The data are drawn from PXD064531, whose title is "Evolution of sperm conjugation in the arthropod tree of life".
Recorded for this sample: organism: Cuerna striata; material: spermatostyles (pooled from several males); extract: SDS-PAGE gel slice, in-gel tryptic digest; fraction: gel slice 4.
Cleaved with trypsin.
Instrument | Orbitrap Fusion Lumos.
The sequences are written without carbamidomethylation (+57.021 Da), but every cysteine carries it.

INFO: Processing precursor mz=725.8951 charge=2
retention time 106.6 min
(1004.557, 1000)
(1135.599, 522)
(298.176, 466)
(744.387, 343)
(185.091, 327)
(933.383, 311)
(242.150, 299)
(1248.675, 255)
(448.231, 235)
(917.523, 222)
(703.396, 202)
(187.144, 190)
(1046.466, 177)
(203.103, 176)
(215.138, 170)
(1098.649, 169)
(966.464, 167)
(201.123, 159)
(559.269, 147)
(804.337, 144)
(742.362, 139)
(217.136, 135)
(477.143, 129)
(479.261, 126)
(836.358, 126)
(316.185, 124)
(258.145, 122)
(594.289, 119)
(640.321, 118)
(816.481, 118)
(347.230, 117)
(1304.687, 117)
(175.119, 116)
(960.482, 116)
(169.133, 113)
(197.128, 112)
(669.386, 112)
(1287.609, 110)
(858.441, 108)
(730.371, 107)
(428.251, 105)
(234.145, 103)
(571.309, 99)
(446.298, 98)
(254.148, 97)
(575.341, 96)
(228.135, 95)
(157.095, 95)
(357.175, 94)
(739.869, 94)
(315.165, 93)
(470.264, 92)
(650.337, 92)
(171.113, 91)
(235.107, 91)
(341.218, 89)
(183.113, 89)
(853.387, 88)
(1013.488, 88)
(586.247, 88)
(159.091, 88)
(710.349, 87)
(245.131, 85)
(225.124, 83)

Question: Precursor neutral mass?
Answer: A neutral mass of 1449.776 Da follows from (m/z − 1.00728) × 2.

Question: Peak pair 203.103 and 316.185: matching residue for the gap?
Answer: For a gap of 113.082, the match is leucine or isoleucine (L/I), with residue mass 113.084.

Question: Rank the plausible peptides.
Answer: TTLMSTIQEVLSK, very strong

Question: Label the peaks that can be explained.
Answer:
ion	m/z
int. LS-18	183.113
b2-18	185.091
int. TL-28	187.144
int. TL-18	197.128
int. LS	201.123
b2	203.103
int. TL	215.138
int. LM-28	217.136
y2	234.145
int. IQ	242.150
int. LM	245.131
b3-18	298.176
b3	316.185
y3	347.230
int. QEV	357.175
y4	446.298
int. IQEV	470.264
y5	575.341
y6	703.396
b7-18	730.371
y7	816.481
b8-18	858.441
y8	917.523
y9	1004.557
y10	1135.599
y11	1248.675
b12	1304.687

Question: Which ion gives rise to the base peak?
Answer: m/z 1004.557 is due to y9, that is, the last 9 residues (STIQEVLSK), charge 1+.

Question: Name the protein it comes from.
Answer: PABS domain-containing protein (g.30568, A0A1B6F7P5, Cuerna arida), residues 21 to 33; the same sequence is also encoded elsewhere (other genes: 2).